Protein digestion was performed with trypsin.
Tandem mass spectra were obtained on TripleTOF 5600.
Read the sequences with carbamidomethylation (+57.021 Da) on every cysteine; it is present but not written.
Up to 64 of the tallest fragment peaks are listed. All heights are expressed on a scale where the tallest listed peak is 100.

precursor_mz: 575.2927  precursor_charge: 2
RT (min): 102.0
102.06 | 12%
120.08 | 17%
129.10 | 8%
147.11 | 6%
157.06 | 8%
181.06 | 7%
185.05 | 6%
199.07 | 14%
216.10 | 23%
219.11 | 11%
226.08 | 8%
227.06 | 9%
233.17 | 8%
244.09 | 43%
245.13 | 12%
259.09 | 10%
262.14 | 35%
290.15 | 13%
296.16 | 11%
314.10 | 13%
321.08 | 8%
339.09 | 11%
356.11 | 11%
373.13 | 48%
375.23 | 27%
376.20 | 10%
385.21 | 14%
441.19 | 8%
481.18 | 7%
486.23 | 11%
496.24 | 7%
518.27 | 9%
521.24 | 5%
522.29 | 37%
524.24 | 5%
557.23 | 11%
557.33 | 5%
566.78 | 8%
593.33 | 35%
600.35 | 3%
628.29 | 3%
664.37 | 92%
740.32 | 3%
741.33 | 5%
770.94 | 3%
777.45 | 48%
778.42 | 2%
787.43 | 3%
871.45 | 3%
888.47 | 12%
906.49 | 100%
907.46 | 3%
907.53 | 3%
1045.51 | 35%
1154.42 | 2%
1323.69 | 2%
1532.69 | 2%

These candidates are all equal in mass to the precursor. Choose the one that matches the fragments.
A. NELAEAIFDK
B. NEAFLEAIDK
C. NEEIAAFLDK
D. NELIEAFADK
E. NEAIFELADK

C. Matched b and y fragment ions: 7 for A, 5 for B, 12 for C, 4 for D and 4 for E.

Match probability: 0.99
Fragment ions: 120.08 = imm. F, 129.10 = y1-H2O, 216.10 = a2, 219.11 = internal AF, 226.08 = b2-H2O, 227.06 = b2-NH3, 244.09 = b2, 259.09 = internal EE, 262.14 = y2, 290.15 = internal AAF, 356.11 = b3-NH3, 373.13 = b3, 375.23 = y3, 486.23 = b4, 518.27 = y9^2, 522.29 = y4, 566.78 = parent-NH3^2, 593.33 = y5, 628.29 = b6, 664.37 = y6, 777.45 = y7, 888.47 = y8-H2O, 906.49 = y8